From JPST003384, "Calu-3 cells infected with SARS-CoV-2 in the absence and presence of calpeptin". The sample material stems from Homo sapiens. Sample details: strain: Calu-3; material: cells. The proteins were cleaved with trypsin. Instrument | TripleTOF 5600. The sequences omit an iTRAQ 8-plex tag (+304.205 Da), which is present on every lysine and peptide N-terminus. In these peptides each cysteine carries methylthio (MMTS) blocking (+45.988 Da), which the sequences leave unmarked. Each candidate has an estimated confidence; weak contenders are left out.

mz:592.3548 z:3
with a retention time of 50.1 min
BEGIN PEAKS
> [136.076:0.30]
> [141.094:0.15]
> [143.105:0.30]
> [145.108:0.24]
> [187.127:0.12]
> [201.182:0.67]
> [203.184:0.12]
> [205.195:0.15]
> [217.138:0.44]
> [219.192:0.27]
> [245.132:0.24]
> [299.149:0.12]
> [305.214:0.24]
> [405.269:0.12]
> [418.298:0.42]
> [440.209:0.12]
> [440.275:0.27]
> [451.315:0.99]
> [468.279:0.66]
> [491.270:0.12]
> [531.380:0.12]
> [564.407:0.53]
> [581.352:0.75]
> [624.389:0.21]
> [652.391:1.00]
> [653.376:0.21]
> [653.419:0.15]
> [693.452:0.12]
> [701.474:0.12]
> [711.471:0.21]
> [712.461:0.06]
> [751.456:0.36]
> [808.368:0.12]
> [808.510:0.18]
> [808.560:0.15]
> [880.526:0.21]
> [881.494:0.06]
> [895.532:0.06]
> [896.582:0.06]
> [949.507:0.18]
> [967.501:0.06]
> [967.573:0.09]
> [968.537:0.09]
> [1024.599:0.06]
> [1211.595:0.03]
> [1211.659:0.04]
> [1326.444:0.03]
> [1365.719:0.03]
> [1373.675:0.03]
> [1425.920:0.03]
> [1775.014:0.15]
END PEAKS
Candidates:
* YLAVESPFLK | 99%
Mods: only the fixed ones; Molecular formula: C71[13C]14H135N17[15N]2O21; Calculated monoisotopic mass: 1774.0490 Da; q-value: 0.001; Species: Homo sapiens
Peak identities: 136.076 is imm Y | 440.275 is a1 | 451.315 is y1 | 468.279 is b1 | 564.407 is y2 | 581.352 is b2 | 652.391 is b3 | 711.471 is y3 | 751.456 is b4 | 808.510 is y4 | 1024.599 is y6 | 1211.659 is b8